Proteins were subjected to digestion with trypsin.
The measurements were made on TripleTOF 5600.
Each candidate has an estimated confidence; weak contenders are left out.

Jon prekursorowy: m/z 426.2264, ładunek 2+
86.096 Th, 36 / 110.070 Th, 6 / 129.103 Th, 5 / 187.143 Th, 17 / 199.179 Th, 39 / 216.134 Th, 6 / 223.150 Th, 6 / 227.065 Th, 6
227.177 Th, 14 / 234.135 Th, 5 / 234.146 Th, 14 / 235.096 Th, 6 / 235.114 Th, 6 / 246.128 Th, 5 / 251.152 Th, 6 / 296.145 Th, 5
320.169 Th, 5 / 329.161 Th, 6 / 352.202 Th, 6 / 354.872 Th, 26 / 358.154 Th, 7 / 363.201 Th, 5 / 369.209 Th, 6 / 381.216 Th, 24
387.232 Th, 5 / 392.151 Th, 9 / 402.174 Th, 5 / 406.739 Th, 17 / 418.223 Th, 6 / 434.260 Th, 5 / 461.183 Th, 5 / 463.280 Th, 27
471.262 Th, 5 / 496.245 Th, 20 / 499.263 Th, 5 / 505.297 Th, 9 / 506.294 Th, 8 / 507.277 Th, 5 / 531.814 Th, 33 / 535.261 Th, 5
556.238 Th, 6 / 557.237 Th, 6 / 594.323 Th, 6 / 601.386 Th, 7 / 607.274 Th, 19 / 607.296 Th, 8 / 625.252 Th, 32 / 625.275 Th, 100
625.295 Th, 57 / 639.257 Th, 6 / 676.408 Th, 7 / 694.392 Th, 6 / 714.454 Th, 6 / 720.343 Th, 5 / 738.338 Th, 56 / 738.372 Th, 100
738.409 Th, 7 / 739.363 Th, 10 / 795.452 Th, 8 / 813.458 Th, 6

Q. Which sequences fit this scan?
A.
#1 ILEDFSK - 99%

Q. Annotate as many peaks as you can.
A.
| m/z | ion |
|---|---|
| 86.096 | immonium L/I |
| 129.103 | y1-H2O |
| 199.179 | a2 |
| 216.134 | y2-H2O |
| 227.177 | b2 |
| 234.146 | y2 |
| 363.201 | y3-H2O |
| 381.216 | y3 |
| 392.151 | internal-EDF |
| 496.245 | y4 |
| 607.274 | y5-H2O |
| 738.372 | y6 |